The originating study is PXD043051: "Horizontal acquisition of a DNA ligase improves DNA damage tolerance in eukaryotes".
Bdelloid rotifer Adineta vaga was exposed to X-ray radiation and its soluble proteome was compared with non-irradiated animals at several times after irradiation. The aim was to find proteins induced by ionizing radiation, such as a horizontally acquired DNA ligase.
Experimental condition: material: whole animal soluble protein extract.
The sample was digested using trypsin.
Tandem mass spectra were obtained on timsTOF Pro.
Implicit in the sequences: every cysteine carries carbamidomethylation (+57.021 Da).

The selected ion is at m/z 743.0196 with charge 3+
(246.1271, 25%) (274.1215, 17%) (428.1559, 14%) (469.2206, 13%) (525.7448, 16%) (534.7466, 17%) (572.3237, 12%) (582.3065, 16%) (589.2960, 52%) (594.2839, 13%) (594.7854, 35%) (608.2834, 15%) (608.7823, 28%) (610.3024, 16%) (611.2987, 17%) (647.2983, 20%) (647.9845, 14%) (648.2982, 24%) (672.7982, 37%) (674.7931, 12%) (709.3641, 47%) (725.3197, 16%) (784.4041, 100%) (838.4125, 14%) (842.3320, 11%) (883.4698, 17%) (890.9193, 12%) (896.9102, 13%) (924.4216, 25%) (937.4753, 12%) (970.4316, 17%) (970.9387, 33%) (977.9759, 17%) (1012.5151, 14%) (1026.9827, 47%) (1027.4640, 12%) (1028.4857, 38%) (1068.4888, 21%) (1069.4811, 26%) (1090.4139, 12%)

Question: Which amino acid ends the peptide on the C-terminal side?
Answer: G, glycine.

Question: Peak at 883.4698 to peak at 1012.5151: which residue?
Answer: Taking the difference yields 129.0453, in agreement with glutamate (E), residue mass 129.0426.

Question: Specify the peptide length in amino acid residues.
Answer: 19 residues.

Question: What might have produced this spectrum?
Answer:
1) CIFKPDYSGFEVPDHFIVG: 99%

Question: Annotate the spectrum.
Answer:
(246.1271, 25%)[a2] (274.1215, 17%)[b2] (428.1559, 14%)[unknown] (469.2206, 13%)[unknown] (525.7448, 16%)[b9-H2O²⁺] (534.7466, 17%)[b9²⁺] (572.3237, 12%)[y5] (582.3065, 16%)[unknown] (589.2960, 52%)[unknown] (594.2839, 13%)[unknown] (594.7854, 35%)[unknown] (608.2834, 15%)[b10²⁺] (608.7823, 28%)[unknown] (610.3024, 16%)[PDHFI internal] (611.2987, 17%)[unknown] (647.2983, 20%)[unknown] (647.9845, 14%)[unknown] (648.2982, 24%)[unknown] (672.7982, 37%)[b11²⁺] (674.7931, 12%)[unknown] (709.3641, 47%)[unknown] (725.3197, 16%)[unknown] (784.4041, 100%)[y7] (838.4125, 14%)[unknown] (842.3320, 11%)[unknown] (883.4698, 17%)[y8] (890.9193, 12%)[unknown] (896.9102, 13%)[b15²⁺] (924.4216, 25%)[b7] (937.4753, 12%)[unknown] (970.4316, 17%)[b16²⁺] (970.9387, 33%)[b16²⁺ isotope] (977.9759, 17%)[unknown] (1012.5151, 14%)[y9] (1026.9827, 47%)[b17²⁺] (1027.4640, 12%)[unknown] (1028.4857, 38%)[unknown] (1068.4888, 21%)[b9] (1069.4811, 26%)[unknown] (1090.4139, 12%)[unknown]

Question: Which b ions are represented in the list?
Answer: b2, b7, b9, b10, b11, b15, b16 and b17.

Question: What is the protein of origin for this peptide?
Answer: Hypoxanthine phosphoribosyltransferase (EDS130_LOCUS19113, A0A814YKE1, Adineta ricciae), residues 187 to 205; it is shared, with other genes numbering 6.

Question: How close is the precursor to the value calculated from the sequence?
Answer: The m/z calculates to 743.0225, so the error is -3.9 ppm.

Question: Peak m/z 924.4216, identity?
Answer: m/z 924.4216: b7, the first 7 residues (CIFKPDY), charge 1+.